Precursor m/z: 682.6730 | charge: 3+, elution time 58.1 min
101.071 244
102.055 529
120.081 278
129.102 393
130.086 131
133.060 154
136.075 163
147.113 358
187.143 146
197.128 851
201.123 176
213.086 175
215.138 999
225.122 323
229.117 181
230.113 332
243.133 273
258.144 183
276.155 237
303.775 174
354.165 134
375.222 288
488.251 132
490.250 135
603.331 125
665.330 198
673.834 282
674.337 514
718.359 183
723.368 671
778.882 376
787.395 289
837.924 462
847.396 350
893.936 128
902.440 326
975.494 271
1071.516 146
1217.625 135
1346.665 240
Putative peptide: ELETQVEELKEDLDVEK
Match confidence: 0.99
Backbone bonds with an ion: 14 of 16
Measured neutral mass: 2044.997 Da
Order not shown by the fragments: E1-L2, E8-L9
Annotated peaks: Q immonium (101.071), a1 (102.055), y1-H2O (129.102), y1-NH3 (130.086), y1 (147.113), int VE-CO (201.123), a2 (215.138), b2-H2O (225.122), int VE (229.117), int TQ (230.113), b2 (243.133), y2-H2O (258.144), y2 (276.155), b3-H2O (354.165), y3 (375.222), y8(2+) (488.251), y4 (490.250), y5 (603.331), y11-NH3(2+) (665.330), y11(2+) (673.834), y6 (718.359), y12(2+) (723.368), b13(2+) (778.882), y13(2+) (787.395), y14(2+) (837.924), y7 (847.396), y15-NH3(2+) (893.936), y15(2+) (902.440), y8 (975.494), b9 (1071.516), y10 (1217.625), y11 (1346.665)

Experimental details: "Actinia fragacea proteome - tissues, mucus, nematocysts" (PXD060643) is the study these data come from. Origin (species): Actinia fragacea. Sample conditions: extract: SDT buffer protein extract, trypsin digest. Peptides were generated by digestion with trypsin. MS/MS on Q Exactive HF, fragmentation by HCD.